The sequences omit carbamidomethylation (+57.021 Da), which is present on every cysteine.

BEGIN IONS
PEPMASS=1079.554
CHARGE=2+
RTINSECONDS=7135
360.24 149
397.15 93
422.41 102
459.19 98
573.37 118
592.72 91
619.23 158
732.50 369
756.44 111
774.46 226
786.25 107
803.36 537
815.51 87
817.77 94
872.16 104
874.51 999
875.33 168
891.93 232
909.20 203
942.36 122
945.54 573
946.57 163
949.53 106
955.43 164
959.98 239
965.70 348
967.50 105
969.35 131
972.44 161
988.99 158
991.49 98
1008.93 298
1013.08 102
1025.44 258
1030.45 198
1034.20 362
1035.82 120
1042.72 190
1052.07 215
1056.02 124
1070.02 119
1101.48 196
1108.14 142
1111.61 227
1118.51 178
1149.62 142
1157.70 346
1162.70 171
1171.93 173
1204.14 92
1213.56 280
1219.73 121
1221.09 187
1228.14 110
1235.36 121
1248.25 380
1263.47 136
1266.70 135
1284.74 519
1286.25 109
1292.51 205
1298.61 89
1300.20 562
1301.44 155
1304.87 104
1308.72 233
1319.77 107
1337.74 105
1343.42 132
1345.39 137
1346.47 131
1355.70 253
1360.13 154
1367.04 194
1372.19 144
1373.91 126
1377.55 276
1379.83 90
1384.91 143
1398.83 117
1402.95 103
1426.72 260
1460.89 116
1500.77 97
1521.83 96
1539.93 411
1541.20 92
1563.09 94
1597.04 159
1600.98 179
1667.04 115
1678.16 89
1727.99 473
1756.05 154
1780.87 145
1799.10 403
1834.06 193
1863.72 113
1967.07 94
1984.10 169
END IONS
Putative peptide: DAPIETASSEVLAAALGMAGQR
Assignment confidence: 90%
Could also be: none in contention
Modifications: none
Calculated monoisotopic mass: 2157.0736 Da
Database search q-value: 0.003
Observed mass: 2157.093 Da
Residues the ladder does not order: D1-I4, E5-A7, S9-E10, V11-L12, G20-Q21
Peak annotations: 874.51 = y9, 945.54 = y10, 803.36 = y8, 1284.74 = b13, 1727.99 = b18, 1539.93 = b16, 1799.10 = b19, 732.50 = y7, 1157.70 = y12, 1213.56 = b12, 1426.72 = b15, 1355.70 = b14, 1984.10 = b21, 875.33 = y9 M+1, 946.57 = y10 M+1, 1597.04 = b17, 619.23 = y6, 360.24 = y3, 1780.87 = b19-H2O, 1266.70 = b13-H2O, 1373.91 = y14, 1460.89 = y15, 1337.74 = b14-H2O, 1521.83 = b16-H2O, 1967.07 = b21-NH3, 397.15 = b4

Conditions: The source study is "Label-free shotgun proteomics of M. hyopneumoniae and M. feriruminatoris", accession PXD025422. Species listed for the study: Mesomycoplasma hyopneumoniae 232 and Mycoplasma feriruminatoris. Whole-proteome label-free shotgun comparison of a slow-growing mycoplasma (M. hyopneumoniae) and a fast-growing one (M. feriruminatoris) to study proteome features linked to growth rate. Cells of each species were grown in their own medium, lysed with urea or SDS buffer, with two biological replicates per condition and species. The sample: strain: 232; material: cells; medium: Hayflick medium without glucose with 0.5% sodium pyruvate; time: 48 h growth. Peptides were produced with trypsin as the protease. The instrument was LTQ Orbitrap Velos, and the fragmentation method was CID. MS2 resolution: low (0.5 m/z tolerance).